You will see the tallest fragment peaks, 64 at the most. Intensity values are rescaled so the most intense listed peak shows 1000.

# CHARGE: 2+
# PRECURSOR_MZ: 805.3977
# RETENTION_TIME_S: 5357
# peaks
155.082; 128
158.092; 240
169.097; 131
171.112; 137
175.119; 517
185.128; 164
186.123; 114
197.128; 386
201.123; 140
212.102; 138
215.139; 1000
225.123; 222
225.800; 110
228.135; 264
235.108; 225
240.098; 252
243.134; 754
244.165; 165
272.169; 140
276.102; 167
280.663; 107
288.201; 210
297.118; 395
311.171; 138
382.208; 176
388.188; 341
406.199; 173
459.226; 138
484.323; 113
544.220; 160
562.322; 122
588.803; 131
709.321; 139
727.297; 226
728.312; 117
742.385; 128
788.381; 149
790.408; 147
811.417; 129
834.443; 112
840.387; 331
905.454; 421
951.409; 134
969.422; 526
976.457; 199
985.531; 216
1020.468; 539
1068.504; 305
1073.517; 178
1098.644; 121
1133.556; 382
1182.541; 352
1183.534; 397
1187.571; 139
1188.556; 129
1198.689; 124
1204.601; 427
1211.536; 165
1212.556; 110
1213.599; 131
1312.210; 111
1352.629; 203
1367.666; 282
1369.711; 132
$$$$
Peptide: ELYALDDRPNQLY 0.99
Modified residues: none; Elemental formula: C72H108N18O24; Calculated monoisotopic mass: 1608.7784 Da; Precursor error: +1.5 ppm; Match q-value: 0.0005; Protein: Phosphonopyruvate decarboxylase (ppd, Q1LMD8); Position in protein: 229-241; Organism: Cupriavidus metallidurans; Neutral mass: 1608.781 Da; Order not shown by the fragments: E1-L2, Q11-Y13
Ions assigned:
y6	790.41
y7	905.45
y8	1020.47
y9	1133.56
y10	1204.60
y11	1367.67
b2	243.13
b3	406.20
b8	976.46
b9	1073.52
b10	1187.57
b2-H2O	225.12
b3-H2O	388.19
b4-H2O	459.23
a2	215.14

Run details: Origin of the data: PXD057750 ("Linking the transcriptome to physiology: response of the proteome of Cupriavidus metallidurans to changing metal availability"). Sampled organism(s): Cupriavidus metallidurans CH34. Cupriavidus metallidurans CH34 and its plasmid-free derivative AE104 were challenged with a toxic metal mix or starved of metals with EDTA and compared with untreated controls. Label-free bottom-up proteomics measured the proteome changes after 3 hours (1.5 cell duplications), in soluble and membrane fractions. Proteins were subjected to digestion with trypsin. MS/MS on Orbitrap Exploris 480, fragmentation by HCD.